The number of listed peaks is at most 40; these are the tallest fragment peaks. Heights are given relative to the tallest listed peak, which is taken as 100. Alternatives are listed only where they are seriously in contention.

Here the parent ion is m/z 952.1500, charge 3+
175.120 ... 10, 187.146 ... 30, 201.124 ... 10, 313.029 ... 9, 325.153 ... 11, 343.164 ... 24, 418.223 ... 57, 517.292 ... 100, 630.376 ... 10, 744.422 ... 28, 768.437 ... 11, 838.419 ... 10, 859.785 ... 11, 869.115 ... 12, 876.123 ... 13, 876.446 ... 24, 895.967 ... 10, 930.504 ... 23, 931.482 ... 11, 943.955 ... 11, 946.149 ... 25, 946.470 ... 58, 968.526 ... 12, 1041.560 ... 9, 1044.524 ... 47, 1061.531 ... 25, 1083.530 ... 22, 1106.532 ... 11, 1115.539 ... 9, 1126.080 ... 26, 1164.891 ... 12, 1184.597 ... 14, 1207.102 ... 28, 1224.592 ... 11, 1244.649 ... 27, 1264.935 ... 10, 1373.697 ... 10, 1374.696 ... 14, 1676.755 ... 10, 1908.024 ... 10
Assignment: [Carbamyl]-IDSVKTIC[Carbamidomethyl]VGDHIESINGENIVGWR
Certainty: 0.90
Not ruled out: none
PTMs: carbamylation on the N-terminus and carbamidomethylation on C8 | Formula: C122H196N36O41S | Calculated mass: 2853.4079 Da | Backbone bonds with an ion: 8 of 24 | Source protein: PDZ domain-containing protein GIPC2 (GIPC2, Q8TF65) | Species: Homo sapiens | Observed mass: 2853.428 Da
Marked peaks: 517.292 = y4, 946.470 = precursor-NH3+++, 418.223 = y3, 1044.524 = y9, 744.422 = y6, 1244.649 = y11, 946.149 = precursor-H2O+++, 1374.696 = y12 M+1, 175.120 = y1, 201.124 = SI internal, 630.376 = y5, 1373.697 = y12

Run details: The sample was prepared from Homo sapiens. How were the ions fragmented? By HCD.